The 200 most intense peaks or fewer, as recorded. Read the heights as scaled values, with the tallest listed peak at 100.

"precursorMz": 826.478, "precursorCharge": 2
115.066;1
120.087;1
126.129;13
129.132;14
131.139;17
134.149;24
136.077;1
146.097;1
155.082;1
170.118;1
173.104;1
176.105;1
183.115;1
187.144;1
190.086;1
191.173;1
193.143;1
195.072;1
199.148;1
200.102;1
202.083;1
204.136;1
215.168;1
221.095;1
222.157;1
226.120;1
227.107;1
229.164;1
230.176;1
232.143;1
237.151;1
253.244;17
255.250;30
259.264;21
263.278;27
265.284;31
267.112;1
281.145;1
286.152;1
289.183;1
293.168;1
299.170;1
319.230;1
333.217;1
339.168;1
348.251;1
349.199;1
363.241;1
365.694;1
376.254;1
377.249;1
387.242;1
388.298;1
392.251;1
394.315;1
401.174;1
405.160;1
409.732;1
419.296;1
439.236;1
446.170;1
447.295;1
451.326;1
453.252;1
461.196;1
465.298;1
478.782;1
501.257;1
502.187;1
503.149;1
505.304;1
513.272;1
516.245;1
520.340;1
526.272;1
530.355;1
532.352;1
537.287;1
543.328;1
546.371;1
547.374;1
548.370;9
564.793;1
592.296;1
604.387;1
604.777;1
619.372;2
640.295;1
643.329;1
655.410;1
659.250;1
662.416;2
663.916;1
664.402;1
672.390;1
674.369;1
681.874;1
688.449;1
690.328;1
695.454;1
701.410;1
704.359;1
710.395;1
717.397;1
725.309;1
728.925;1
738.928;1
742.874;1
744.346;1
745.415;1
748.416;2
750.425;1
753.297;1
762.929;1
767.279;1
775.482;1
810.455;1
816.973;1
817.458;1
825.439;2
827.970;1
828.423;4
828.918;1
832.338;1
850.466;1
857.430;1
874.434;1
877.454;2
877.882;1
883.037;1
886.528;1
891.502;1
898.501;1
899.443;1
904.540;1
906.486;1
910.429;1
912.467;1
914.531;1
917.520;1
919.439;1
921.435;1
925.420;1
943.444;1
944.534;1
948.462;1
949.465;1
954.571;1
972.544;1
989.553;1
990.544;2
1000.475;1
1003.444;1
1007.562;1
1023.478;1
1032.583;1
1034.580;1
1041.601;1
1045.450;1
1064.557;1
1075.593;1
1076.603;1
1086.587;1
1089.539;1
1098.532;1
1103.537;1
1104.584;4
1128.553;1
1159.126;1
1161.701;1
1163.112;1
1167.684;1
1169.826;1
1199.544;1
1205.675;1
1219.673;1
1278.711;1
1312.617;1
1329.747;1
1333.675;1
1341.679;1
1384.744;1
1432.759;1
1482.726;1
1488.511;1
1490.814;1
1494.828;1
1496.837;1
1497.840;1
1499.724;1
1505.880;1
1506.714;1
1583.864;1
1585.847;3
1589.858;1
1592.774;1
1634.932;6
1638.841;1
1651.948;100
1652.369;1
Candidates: {"[TMTpro]-AATAEELNPK[TMTpro]": "90%"}
Chemical formula: C60[13C]14H124N14[15N]4O23 | Monoisotopic mass: 1650.9438 Da | Share of listed intensity explained: 52% | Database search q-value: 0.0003 | Measured neutral mass: 1650.941 Da | Peptide ends: one end was not made by the enzyme | Residues whose order the peaks leave open: T3-A4
Peaks accounted for: 451.326 y1+; 548.370 y2+; 662.416 y3+; 904.540 y5+; 1205.675 y8+; 376.254 b1+; 447.295 b2+; 619.372 b4+; 748.416 b5+; 877.454 b6+; 990.544 b7+; 1104.584 b8+; 886.528 y5-H2O+; 972.544 b7-H2O+; 1086.587 b8-H2O+; 348.251 a1+; 419.296 a2+; 520.340 a3+; 1651.948 precursor+; 126.129 tag reporter; 129.132 tag reporter; 131.139 tag reporter; 134.149 tag reporter

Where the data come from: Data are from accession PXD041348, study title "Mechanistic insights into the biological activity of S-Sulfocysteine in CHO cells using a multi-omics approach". The sample analysed here came from Cricetulus griseus. Conditions of this sample: run type: fraction series; strain: CHO-K1 GS; material: cells; extract: tryptic peptides, high pH reversed-phase fraction; fraction: fraction 2. Cleaved with trypsin. The measurements were made on timsTOF Pro.